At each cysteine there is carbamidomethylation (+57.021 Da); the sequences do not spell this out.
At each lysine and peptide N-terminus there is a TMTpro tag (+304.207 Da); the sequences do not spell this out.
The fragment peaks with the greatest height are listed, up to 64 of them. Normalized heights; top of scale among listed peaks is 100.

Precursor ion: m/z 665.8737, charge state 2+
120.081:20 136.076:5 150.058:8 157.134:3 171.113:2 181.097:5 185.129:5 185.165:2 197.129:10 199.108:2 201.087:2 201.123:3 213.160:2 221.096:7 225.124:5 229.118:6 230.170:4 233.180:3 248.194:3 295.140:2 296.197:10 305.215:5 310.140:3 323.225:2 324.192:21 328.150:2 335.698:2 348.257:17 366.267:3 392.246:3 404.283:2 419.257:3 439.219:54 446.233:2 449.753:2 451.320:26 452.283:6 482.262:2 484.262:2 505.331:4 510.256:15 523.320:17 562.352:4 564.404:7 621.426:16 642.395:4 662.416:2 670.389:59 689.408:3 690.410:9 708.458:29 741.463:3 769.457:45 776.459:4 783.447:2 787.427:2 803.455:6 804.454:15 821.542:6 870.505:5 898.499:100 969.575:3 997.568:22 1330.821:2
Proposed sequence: FAFVEVIAM (almost certain)
Elemental formula: C58[13C]7H100N10[15N]2O15S | Calculated mass: 1329.7327 Da | Precursor mass error: +0.1 ppm | Backbone bonds with an ion: 8 of 8 | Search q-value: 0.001 | Organism: Rattus norvegicus
Fragment assignments:
150.06	y1
221.10	y2
452.28	b1
523.32	b2
670.39	b3
769.46	b4
898.50	b5
997.57	b6
642.40	a3
741.46	a4
870.51	a5
969.58	a6
157.13	internal IA-CO
185.13	internal IA
185.17	internal VI-CO
201.12	internal VE-CO
213.16	internal VI
229.12	internal VE
120.08	immonium F
305.22	whole tag

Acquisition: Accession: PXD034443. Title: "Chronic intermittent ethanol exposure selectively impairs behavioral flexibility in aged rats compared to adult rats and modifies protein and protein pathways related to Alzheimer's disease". Organism: Rattus norvegicus. Sample conditions: material: hippocampus; time: aged (70 weeks old at start); tmt mix: ethanol gavage and water gavage rats; fraction: 13. Protein digestion was performed with trypsin. Instrument used: Q Exactive HF.